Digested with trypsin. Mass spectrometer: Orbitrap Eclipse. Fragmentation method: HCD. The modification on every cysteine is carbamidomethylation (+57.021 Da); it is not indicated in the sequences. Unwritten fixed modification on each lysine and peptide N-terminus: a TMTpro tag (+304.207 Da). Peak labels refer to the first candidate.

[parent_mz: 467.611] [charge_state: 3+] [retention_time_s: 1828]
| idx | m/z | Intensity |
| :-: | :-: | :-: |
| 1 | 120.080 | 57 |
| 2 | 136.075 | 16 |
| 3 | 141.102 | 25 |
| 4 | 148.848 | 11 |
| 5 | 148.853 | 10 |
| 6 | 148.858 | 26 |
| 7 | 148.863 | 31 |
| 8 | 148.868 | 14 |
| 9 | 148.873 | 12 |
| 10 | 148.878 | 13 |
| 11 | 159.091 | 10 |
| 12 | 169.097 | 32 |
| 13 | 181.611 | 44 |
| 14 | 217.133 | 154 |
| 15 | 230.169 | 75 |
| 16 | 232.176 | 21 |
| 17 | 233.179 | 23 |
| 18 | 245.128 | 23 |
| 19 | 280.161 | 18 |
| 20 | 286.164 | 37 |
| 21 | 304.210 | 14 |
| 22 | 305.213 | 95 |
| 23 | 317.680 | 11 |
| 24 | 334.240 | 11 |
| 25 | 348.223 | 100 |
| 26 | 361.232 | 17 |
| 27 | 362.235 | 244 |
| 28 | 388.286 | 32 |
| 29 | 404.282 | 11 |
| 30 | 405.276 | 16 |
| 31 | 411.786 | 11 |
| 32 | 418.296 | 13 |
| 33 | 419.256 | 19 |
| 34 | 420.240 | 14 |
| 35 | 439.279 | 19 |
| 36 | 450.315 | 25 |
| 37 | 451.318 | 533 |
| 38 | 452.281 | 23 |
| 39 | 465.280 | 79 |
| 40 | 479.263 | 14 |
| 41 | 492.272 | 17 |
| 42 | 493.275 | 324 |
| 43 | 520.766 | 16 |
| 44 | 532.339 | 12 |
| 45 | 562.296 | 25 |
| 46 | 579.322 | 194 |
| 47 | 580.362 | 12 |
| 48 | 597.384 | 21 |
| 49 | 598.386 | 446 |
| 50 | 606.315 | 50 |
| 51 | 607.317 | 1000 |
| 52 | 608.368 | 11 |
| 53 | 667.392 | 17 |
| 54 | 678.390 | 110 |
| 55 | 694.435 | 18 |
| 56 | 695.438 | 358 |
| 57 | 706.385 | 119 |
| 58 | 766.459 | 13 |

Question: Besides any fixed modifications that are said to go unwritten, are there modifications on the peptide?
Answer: No, there is none to report.

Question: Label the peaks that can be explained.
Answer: {"451.318": "y1", "598.386": "y2", "695.438": "y3", "348.223": "y3++", "362.235": "b1", "493.275": "b2", "607.317": "b3", "706.385": "b4", "334.240": "a1", "465.280": "a2", "579.322": "a3", "678.390": "a4", "217.133": "int PF-CO", "245.128": "int PF", "120.080": "immonium F", "305.213": "intact tag"}

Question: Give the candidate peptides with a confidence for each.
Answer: GMNVPFK [0.95]